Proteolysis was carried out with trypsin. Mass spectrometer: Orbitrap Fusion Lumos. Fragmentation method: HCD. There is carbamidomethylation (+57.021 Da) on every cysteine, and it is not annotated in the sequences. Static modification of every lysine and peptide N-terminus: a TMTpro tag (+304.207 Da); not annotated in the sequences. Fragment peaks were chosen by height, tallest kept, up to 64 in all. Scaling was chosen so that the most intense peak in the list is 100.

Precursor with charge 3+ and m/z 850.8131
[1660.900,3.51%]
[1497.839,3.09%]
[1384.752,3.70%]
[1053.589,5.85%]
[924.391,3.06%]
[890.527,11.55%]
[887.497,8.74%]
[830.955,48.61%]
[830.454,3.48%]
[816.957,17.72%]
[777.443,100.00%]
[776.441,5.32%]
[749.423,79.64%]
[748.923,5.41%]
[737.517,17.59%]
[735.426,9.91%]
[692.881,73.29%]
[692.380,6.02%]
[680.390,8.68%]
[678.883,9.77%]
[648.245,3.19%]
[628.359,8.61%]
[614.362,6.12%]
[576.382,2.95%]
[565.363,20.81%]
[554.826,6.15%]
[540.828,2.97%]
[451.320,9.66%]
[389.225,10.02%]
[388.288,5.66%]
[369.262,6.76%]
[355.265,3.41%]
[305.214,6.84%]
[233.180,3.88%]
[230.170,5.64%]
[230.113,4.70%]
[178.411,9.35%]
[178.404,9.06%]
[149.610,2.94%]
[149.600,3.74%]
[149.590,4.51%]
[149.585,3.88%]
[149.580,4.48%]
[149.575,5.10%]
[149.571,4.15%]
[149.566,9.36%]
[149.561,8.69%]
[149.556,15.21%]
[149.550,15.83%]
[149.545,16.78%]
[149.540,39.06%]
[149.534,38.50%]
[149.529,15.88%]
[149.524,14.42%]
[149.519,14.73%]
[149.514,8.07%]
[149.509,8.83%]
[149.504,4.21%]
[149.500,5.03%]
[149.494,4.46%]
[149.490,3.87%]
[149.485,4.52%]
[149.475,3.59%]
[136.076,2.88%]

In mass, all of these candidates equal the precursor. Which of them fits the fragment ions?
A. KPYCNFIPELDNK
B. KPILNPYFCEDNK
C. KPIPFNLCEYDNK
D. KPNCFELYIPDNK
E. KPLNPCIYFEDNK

Best fit: D

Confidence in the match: 99%
Fragment assignments:
451.320	y1
565.363	y2
680.390	y3
777.443	y4
389.225	y4²⁺
890.527	y5
1053.589	y6
737.517	b1
369.262	b1²⁺
554.826	b4²⁺
628.359	b5²⁺
1384.752	b6
692.881	b6²⁺
1497.839	b7
749.423	b7²⁺
1660.900	b8
830.955	b8²⁺
887.497	b9²⁺
648.245	int PNCFE
136.076	Y immonium
305.214	intact tag